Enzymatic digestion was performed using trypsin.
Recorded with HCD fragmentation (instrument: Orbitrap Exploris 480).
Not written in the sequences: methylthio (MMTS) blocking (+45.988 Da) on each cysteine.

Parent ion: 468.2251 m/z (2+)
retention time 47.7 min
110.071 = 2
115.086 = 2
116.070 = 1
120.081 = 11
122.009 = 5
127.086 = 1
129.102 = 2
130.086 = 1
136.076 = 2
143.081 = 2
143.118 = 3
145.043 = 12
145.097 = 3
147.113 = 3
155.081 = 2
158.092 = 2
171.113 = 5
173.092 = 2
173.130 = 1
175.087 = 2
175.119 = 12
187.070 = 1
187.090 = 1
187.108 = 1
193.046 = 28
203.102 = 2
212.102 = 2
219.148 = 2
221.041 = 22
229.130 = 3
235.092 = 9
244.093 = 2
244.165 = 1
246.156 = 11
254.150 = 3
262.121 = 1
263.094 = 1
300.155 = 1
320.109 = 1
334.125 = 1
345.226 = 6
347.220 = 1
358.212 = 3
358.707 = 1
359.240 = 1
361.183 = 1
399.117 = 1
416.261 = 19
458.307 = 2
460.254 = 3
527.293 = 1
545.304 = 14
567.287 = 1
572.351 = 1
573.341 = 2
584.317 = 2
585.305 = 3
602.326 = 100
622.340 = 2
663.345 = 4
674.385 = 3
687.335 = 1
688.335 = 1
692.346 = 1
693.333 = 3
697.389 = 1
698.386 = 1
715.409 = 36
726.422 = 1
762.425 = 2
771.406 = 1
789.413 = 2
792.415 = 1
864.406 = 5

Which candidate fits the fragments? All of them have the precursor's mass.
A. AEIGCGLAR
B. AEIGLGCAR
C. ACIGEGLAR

C, i.e. ACIGEGLAR. In terms of matched b and y ions, the counts are 5 for A, 3 for B and 11 for C.

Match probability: 99%
Annotation:
- int. IG-CO, 143.118
- y1-NH3, 158.092
- int. IG, 171.113
- y1, 175.119
- int. GE, 187.070
- a2, 193.046
- b2, 221.041
- y2-NH3, 229.130
- int. GEG, 244.093
- y2, 246.156
- int. IGE, 300.155
- int. CIG, 320.109
- b3, 334.125
- y7++, 358.212
- y3, 359.240
- y4, 416.261
- y5-H2O, 527.293
- y5, 545.304
- y6-H2O, 584.317
- y6-NH3, 585.305
- y6, 602.326
- y7-NH3, 698.386
- y7, 715.409
- y8, 864.406